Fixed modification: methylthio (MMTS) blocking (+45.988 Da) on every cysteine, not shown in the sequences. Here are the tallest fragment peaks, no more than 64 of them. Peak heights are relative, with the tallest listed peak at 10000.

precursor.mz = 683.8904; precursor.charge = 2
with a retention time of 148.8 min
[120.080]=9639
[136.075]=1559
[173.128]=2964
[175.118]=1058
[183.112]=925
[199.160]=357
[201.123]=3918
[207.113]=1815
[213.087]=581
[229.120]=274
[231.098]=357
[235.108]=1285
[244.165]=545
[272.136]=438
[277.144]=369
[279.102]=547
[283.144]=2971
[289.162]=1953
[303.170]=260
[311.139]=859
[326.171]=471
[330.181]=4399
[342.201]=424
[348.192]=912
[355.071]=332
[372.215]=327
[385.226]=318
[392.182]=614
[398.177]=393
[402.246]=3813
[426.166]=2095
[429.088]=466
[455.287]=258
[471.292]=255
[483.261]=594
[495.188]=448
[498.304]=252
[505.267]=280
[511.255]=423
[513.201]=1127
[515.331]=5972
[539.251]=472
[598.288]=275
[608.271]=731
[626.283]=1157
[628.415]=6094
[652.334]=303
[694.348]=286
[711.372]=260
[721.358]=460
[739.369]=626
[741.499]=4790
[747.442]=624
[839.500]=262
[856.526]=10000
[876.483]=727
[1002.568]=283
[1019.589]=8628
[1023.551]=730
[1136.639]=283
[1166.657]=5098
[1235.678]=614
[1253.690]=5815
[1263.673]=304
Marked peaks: 120.080: immonium F, 136.075: immonium Y, 173.128: a2, 175.118: y1, 183.112: b2-H2O, 201.123: b2, 207.113: SF-CO internal, 229.120: DL internal, 235.108: SF internal, 272.136: y2-NH3, 283.144: FY-CO internal, 289.162: y2, 311.139: FY internal, 330.181: b3-H2O, 342.201: DLL internal, 348.192: b3, 392.182: YDL internal, 402.246: y3, 426.166: FYD internal, 455.287: DLLL internal, 483.261: a4, 498.304: y4-NH3, 505.267: YDLL internal, 511.255: b4, 513.201: SFYD internal, 515.331: y4, 539.251: FYDL internal, 598.288: a5, 608.271: b5-H2O, 626.283: b5, 628.415: y5, 711.372: a6, 721.358: b6-H2O, 739.369: b6, 741.499: y6, 839.500: y7-NH3, 856.526: y7, 1002.568: y8-NH3, 1019.589: y8, 1166.657: y9, 1235.678: y10-H2O, 1253.690: y10
Match: ISFYDLLLLNR
Probability: 0.99
Lower-ranked matches: none
Modifications: none | Theoretical neutral mass: 1365.7656 Da | Share of listed intensity explained: 91% | Bonds covered: 10 of 10 | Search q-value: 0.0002 | Precursor neutral mass: 1365.766 Da | Order taken from the database: none

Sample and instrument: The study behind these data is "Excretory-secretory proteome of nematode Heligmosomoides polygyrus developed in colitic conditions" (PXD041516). Origin (species): Heligmosomoides polygyrus bakeri. The sample: material: excretory-secretory products; time: L4 stage (6 days post infection). For digestion, trypsin was used. Spectra from LTQ Orbitrap Elite.